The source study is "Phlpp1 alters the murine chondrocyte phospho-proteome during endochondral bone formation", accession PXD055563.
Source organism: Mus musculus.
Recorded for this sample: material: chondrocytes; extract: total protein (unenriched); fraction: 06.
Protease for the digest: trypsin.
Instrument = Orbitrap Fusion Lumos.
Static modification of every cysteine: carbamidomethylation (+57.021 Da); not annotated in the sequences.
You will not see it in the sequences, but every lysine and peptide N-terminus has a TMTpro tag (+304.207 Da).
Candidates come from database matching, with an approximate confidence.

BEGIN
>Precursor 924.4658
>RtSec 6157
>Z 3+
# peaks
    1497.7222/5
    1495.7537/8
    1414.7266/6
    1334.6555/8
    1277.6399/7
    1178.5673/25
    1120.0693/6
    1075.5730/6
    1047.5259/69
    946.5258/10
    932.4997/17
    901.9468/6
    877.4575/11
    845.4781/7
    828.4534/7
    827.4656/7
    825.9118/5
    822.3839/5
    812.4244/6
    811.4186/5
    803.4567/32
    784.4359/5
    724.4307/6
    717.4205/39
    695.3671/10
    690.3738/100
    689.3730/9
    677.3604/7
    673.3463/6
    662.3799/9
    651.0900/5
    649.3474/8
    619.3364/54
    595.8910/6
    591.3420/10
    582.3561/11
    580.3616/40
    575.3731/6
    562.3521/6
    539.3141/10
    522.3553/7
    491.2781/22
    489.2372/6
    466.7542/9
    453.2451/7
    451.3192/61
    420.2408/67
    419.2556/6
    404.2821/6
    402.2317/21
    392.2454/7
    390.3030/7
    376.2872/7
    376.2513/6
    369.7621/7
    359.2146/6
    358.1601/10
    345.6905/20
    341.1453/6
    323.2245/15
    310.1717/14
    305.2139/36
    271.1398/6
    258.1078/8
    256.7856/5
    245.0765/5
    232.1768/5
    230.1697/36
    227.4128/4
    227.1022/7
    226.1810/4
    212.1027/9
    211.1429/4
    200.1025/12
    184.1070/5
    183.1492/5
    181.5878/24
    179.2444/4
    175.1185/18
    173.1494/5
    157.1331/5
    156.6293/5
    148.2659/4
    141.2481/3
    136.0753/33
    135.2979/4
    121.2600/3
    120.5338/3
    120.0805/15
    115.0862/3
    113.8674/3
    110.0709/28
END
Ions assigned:
* 451.3192 = y1
* 580.3616 = y2
* 717.4205 = y3
* 359.2146 = y3(2+)
* 845.4781 = y4
* 946.5258 = y5
* 1075.5730 = y6
* 420.2408 = b1
* 491.2781 = b2
* 619.3364 = b3
* 690.3738 = b4
* 803.4567 = b5
* 932.4997 = b6
* 1047.5259 = b7
* 1178.5673 = b8
* 1277.6399 = b9
* 1334.6555 = b10
* 1497.7222 = b11
* 562.3521 = y2-H2O
* 827.4656 = y4-H2O
* 828.4534 = y4-NH3
* 673.3463 = b4-NH3
* 392.2454 = a1
* 591.3420 = a3
* 662.3799 = a4
* 200.1025 = internal AQ
* 245.0765 = internal ED
* 258.1078 = internal QE
* 271.1398 = internal AQA
* 358.1601 = internal IED
* 110.0709 = immonium H
* 136.0753 = immonium Y
* 305.2139 = intact tag
Peptide call: N(deam)AQAIEDMVGYAQETQHEK
ID confidence: 0.98
PTMs: deamidation on N1; Chemical formula: C106[13C]14H189N27[15N]4O41S; Bonds covered: 17 of 18; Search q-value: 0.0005